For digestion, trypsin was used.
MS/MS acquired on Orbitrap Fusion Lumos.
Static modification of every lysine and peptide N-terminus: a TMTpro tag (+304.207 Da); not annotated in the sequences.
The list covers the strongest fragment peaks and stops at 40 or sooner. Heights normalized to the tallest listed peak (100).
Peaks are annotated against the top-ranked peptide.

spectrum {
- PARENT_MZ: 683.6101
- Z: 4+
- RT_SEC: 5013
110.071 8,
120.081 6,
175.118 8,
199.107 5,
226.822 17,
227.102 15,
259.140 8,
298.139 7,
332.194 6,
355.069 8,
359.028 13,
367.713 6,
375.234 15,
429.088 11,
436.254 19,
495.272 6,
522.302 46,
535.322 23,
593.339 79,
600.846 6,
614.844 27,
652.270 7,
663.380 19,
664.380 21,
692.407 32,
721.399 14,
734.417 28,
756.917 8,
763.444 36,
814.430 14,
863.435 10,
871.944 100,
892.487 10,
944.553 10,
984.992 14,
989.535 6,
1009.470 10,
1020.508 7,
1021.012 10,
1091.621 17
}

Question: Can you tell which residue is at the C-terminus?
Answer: It is arginine (R).

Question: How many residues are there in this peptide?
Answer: Residues: 22.

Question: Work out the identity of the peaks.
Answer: 110.071 immonium H, 120.081 immonium F, 175.118 y(1), 199.107 int(PE-CO), 227.102 int(PE), 259.140 y(2)-NH3, 298.139 int(PEA), 375.234 y(3), 436.254 b(1), 495.272 y(9)^2, 522.302 y(4), 535.322 b(2), 593.339 y(5), 614.844 b(8)^2, 663.380 b(3), 664.380 b(9)^2, 692.407 y(6), 721.399 b(10)^2, 734.417 b(4), 756.917 b(11)^2, 763.444 y(7), 814.430 b(12)^2, 863.435 b(13)-NH3^2, 871.944 b(13)^2, 892.487 y(8), 944.553 b(6), 984.992 b(15)^2, 989.535 y(9), 1020.508 b(16)^2, 1021.012 b(16)^2+i, 1091.621 b(7)

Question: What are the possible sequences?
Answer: MVQAPIFHVNADDPEAVAFVTR - high, 99%